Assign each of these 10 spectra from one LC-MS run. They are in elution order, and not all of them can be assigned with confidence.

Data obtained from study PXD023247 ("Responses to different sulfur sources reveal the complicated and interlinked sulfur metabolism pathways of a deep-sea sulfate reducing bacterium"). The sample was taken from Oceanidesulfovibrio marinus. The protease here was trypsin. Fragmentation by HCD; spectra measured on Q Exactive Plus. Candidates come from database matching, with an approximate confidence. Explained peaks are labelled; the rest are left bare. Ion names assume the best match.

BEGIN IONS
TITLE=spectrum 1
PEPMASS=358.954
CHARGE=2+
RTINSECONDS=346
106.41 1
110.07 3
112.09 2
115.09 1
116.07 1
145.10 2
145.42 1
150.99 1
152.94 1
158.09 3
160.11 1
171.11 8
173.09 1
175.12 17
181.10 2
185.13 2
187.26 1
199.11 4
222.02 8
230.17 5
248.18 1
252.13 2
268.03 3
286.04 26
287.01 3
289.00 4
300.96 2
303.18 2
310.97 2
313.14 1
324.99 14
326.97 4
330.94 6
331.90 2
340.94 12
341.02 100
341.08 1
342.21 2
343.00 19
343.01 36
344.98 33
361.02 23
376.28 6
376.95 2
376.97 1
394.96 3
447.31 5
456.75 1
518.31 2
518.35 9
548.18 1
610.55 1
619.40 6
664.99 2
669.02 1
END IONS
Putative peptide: unidentified

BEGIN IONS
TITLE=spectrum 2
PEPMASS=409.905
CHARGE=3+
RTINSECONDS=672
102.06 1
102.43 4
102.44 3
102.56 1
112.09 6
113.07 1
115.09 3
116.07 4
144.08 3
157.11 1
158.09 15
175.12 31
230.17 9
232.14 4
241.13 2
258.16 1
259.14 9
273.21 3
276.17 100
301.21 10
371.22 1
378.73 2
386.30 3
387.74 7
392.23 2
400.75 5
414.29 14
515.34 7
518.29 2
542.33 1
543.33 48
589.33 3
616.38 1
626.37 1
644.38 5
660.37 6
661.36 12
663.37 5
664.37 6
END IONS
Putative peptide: not identified

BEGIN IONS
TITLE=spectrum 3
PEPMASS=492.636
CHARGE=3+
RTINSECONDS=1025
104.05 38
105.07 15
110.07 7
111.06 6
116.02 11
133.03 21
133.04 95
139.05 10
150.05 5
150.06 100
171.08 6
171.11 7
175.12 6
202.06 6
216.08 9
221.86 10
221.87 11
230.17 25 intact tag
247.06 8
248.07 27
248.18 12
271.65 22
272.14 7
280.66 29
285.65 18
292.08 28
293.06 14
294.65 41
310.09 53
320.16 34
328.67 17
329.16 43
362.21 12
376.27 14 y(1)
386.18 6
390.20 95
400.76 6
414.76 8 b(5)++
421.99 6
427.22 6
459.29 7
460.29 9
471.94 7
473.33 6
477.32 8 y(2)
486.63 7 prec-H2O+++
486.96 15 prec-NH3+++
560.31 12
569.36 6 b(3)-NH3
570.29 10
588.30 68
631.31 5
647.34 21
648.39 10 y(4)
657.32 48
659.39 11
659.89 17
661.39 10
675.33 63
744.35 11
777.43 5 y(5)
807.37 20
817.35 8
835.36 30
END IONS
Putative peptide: [TMT6plex]-RVTIEGNTK[TMT6plex]
Probability correct: 45%

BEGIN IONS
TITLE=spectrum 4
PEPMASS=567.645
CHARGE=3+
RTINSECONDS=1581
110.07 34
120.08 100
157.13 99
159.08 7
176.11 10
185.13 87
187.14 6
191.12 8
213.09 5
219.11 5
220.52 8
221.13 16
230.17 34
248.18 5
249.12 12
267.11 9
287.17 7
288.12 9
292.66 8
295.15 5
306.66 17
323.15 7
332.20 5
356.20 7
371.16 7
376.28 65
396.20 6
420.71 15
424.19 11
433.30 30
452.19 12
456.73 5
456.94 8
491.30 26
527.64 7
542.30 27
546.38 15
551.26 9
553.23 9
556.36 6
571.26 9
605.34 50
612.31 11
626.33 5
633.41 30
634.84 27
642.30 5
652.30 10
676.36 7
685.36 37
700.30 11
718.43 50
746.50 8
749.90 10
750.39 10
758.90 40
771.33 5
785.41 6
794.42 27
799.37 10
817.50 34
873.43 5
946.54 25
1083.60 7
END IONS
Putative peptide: no reliable match

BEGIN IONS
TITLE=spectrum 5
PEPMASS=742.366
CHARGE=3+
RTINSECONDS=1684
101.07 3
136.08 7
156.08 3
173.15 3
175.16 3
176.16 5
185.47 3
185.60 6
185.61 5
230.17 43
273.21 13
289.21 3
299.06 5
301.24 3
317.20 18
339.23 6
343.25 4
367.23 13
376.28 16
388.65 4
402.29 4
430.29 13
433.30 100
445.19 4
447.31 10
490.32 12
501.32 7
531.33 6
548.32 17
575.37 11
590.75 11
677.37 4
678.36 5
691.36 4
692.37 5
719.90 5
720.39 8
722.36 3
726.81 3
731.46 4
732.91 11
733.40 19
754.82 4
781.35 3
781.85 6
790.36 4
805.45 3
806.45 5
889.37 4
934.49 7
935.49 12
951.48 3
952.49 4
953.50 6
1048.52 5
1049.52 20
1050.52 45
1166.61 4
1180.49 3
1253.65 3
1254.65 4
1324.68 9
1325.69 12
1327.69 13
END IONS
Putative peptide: no reliable match

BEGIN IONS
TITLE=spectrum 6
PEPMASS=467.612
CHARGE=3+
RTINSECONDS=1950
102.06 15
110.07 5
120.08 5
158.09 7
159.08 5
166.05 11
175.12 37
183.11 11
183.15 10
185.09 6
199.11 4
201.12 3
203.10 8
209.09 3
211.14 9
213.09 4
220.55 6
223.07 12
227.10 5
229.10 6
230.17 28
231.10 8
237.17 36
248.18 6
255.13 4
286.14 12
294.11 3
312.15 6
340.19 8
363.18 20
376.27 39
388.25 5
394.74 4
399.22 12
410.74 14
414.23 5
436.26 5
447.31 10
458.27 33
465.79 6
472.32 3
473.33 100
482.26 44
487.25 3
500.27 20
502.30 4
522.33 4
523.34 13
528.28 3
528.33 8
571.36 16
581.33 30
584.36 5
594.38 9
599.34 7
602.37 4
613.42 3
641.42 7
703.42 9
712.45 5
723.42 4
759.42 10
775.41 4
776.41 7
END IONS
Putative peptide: not identified

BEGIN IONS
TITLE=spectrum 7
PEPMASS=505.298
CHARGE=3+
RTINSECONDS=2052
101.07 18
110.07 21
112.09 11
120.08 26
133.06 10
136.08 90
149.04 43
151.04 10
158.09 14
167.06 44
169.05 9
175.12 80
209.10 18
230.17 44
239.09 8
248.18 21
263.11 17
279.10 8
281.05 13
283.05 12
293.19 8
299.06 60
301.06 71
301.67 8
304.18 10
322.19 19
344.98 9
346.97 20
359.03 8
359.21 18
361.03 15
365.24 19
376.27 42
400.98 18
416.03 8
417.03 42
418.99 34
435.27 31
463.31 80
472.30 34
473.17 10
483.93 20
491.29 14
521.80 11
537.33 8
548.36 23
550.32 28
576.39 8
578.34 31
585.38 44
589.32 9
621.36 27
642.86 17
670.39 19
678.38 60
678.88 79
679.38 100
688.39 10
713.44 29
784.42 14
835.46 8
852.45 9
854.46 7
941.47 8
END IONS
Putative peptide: not identified

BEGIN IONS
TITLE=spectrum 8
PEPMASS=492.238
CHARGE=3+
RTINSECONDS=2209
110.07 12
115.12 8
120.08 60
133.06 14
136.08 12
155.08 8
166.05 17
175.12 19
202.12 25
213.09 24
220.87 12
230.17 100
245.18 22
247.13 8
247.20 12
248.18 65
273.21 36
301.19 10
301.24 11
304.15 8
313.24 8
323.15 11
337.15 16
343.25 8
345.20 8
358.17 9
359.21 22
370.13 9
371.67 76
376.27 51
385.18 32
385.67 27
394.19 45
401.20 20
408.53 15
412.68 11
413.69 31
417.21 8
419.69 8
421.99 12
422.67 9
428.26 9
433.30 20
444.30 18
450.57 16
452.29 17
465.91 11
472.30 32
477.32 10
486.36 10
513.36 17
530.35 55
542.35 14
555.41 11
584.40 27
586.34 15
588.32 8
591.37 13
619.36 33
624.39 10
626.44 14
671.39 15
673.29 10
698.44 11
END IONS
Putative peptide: no confident match

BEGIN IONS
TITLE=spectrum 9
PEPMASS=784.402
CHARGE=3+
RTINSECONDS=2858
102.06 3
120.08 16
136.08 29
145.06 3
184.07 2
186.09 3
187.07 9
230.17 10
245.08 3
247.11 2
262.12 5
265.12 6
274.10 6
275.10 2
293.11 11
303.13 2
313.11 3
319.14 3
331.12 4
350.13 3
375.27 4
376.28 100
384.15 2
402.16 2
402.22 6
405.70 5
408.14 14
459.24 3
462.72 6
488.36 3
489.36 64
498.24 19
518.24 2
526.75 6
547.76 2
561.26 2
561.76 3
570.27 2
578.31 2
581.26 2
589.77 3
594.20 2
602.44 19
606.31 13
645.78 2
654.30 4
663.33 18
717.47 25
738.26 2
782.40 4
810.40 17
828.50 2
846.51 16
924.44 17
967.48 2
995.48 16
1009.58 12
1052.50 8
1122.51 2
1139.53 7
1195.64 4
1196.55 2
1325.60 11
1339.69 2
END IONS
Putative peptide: unidentified

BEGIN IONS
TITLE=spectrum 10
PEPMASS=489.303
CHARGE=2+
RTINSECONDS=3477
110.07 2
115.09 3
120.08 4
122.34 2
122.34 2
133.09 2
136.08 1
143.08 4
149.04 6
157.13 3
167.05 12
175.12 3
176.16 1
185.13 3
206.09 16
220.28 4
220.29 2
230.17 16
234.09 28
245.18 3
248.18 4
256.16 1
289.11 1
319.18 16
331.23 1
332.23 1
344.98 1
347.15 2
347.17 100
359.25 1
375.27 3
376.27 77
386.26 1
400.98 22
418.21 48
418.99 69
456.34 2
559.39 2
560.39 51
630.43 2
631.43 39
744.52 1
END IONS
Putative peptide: unidentified